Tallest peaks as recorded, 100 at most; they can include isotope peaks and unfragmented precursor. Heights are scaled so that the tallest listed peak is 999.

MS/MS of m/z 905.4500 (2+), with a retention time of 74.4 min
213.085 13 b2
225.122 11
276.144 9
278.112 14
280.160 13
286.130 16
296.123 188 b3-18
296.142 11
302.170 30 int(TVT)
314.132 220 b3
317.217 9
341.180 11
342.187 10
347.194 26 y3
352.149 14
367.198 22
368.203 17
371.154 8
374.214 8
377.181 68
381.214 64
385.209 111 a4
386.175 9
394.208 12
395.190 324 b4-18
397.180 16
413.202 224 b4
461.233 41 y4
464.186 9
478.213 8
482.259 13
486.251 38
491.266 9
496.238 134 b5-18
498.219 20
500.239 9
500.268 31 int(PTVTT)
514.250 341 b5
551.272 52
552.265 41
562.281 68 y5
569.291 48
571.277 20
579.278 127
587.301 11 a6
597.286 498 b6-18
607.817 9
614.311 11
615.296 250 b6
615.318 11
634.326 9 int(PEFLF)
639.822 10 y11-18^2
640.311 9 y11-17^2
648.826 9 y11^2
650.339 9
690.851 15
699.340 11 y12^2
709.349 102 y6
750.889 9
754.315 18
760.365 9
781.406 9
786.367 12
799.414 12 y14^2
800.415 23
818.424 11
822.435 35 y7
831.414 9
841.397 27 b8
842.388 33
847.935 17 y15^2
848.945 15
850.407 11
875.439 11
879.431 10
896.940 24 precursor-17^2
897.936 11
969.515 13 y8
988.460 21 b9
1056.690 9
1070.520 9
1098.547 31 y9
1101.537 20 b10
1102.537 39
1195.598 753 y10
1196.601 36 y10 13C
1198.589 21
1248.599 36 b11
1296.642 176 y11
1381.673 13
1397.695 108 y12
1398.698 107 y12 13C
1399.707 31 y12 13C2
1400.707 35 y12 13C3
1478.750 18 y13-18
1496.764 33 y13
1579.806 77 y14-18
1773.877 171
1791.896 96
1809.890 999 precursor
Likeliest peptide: N(+0.98)PTVTTPEFLFTNAEK
Posterior probability: 0.99
Not ruled out: none close
Modified residues: deamidation on N1; Formula: C82H124N18O28; Explained intensity: 80%; Bonds covered: 13 of 15; Source protein: RagB/SusD domain protein (Fjoh_0404, A5FMX2); Residues: 31-46; Protein's organism: Flavobacterium johnsoniae; Measured neutral mass: 1808.885 Da

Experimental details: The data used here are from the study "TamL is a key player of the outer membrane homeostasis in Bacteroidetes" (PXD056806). Taxonomy: Flavobacterium johnsoniae. The sample: medium: CYE medium. The digesting enzyme was trypsin. Source instrument: timsTOF Pro.